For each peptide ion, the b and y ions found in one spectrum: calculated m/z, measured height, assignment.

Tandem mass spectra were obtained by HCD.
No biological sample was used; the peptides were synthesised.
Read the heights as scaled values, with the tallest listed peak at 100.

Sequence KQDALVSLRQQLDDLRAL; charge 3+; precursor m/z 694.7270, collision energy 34
132.102 4 y1
203.139 3 y2
257.161 10 b2
359.240 10 y3
372.188 9 b3
443.225 3 b4
472.324 100 y4
506.301 1 b9(2+)
556.309 3 b5
570.330 2 b10(2+)
587.351 20 y5
614.344 4 y10(2+)
634.359 2 b11(2+)
655.377 3 b6
670.886 3 y11(2+)
702.378 4 y6
714.402 20 y12(2+)
748.415 2 b13(2+)
763.936 24 y13(2+)
805.928 10 b14(2+)
815.462 3 y7
820.478 16 y14(2+)
855.997 30 y15(2+)
913.510 60 y16(2+)
943.521 2 y8
977.539 48 y17(2+)
1071.579 3 y9

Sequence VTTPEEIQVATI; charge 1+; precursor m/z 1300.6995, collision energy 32
201.123 3 b2
233.150 13 y2
302.171 6 b3
304.187 3 y3
403.255 3 y4
528.266 23 b5
531.314 23 y5
657.309 81 b6
770.393 68 b7
898.452 100 b8
997.520 45 b9
999.536 19 y9
1068.557 10 b10

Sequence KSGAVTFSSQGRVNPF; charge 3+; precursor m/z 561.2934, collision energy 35
166.086 73 y1
216.134 7 b2
263.139 100 y2
344.193 11 b4
377.182 12 y3
389.708 4 b8(2+)
443.261 25 b5
476.250 7 y4
544.309 36 b6
603.815 20 b12(2+)
632.352 4 y5
653.349 7 b13(2+)
689.373 43 y6
691.377 23 b7
710.371 64 b14(2+)
778.409 12 b8
817.432 20 y7
904.464 20 y8
991.496 12 y9

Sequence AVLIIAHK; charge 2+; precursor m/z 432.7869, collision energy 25
147.113 3 y1
171.113 47 b2
284.172 6 y2
284.197 21 b3
291.192 1 y5(2+)
347.734 46 y6(2+)
355.209 12 y3
397.268 13 y7(2+)
468.293 41 y4
581.377 48 y5
694.461 100 y6
718.461 2 b7
793.529 2 y7

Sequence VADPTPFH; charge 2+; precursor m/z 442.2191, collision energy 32
156.077 59 y1
171.113 38 b2
286.140 13 b3
299.653 17 y5(2+)
303.145 13 y2
383.193 1 b4
400.198 100 y3
484.240 2 b5
501.246 16 y4
581.293 4 b6
598.298 40 y5
713.325 12 y6
784.362 9 y7

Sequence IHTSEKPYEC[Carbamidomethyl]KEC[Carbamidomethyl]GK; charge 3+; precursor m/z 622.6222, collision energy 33
147.113 7 y1
204.134 6 y2
251.150 92 b2
352.198 10 b3
364.165 12 y3
391.170 4 y6(2+)
493.208 9 y4
543.267 2 b9(2+)
568.273 4 b5
585.750 24 y9(2+)
621.302 8 y5
623.282 10 b10(2+)
649.797 17 y10(2+)
696.367 2 b6
714.318 5 y11(2+)
757.834 26 y12(2+)
781.333 18 y6
808.358 100 y13(2+)
860.377 3 b14(2+)
876.888 9 y14(2+)
910.376 15 y7
1073.439 13 y8
1170.492 66 y9
1298.587 4 y10

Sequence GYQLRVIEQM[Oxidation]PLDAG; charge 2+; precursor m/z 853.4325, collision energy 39
147.076 13 y2
221.092 20 b2
262.103 10 y3
349.151 37 b3
375.187 5 y4
462.235 9 b4
472.240 36 y5
480.269 8 b8(2+)
544.298 6 b9(2+)
618.336 67 b5
717.404 34 b6
830.488 46 b7
959.531 97 b8
1087.589 100 b9
1234.625 35 b10

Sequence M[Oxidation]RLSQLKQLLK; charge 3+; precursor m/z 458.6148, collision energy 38
147.113 100 y1
252.634 4 b4(2+)
260.197 30 y2
304.144 10 b2
316.663 2 b5(2+)
373.281 16 y3
417.228 13 b3
479.308 2 y8(2+)
501.282 32 b8(2+)
501.340 12 y4
504.260 26 b4
557.824 8 b9(2+)
629.434 19 y5
632.318 43 b5
742.519 5 y6
745.403 38 b6
873.497 15 b7
1001.556 1 b8

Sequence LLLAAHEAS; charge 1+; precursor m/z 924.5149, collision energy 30
227.175 19 b2
306.130 3 y3
340.259 18 b3
411.297 15 b4
443.188 99 y4
482.334 17 b5
514.226 33 y5
585.263 25 y6
619.393 63 b6
698.347 17 y7
748.435 100 b7
811.431 4 y8
819.472 51 b8

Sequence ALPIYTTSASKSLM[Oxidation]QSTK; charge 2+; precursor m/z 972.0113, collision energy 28
282.181 6 b3
558.329 3 b5
693.351 6 y13(2+)
774.882 13 y14(2+)
810.403 6 y7
879.951 100 y16(2+)
1025.530 6 y9
1096.567 6 y10
1183.599 6 y11
1284.646 6 y12
1385.694 10 y13
1548.757 3 y14

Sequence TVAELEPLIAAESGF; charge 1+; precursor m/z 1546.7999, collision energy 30
166.086 3 y1
201.123 14 b2
272.160 17 b3
310.140 12 y3
401.203 59 b4
510.219 8 y5
514.287 45 b5
581.257 20 y6
643.330 73 b6
694.341 14 y7
740.383 25 b7
853.467 57 b8
904.477 100 y9
966.551 42 b9
1037.588 21 b10
1108.625 8 b11